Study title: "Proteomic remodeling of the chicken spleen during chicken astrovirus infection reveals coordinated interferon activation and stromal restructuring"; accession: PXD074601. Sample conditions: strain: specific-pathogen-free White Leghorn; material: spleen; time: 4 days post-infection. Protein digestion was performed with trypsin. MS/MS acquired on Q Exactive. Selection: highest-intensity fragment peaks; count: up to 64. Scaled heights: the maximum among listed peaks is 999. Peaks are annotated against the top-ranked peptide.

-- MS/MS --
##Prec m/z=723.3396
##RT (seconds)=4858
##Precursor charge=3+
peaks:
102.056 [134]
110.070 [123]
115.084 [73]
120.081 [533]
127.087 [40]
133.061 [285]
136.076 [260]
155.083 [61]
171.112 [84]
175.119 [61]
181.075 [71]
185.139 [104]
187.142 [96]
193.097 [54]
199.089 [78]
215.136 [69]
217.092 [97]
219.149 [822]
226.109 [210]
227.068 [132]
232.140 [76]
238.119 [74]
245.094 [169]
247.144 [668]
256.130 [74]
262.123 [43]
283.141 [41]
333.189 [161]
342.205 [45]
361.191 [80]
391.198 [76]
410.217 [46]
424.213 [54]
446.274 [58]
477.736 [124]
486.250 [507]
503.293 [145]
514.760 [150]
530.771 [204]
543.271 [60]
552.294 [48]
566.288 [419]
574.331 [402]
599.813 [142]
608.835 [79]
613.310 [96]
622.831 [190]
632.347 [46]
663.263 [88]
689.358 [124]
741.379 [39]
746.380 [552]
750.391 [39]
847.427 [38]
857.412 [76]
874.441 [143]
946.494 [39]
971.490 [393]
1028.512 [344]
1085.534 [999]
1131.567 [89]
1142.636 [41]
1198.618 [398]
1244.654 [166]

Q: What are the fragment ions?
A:
y(1) +N	133.06
b(2) +TL	215.14
b(5) +FHN	613.31
b(7) +PH	847.43
b(7)++	424.21
b(8) +V	946.49
b(9)++ +N	530.77
b(10) +A	1131.57
b(10)++	566.29
b(11) +L	1244.65
b(11)++	622.83
b(14)++ +PTG	750.39
b(14)-H2O++	741.38
a(2)	187.14
int. PTG-H2O	238.12
int. PTG	256.13
int. PTGYED	663.26
immonium E	102.06
immonium H	110.07
immonium F	120.08
immonium Y	136.08

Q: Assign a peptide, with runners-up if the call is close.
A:
  TLFHNPHVNALPTGYEDEN [very strong, 99%]

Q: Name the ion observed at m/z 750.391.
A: At m/z 750.391 the ion is b(14)++, which denotes the first 14 residues (TLFHNPHVNALPTG), charge 2+.

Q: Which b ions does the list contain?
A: b2, b5, b7, b8, b9, b10, b11 and b14.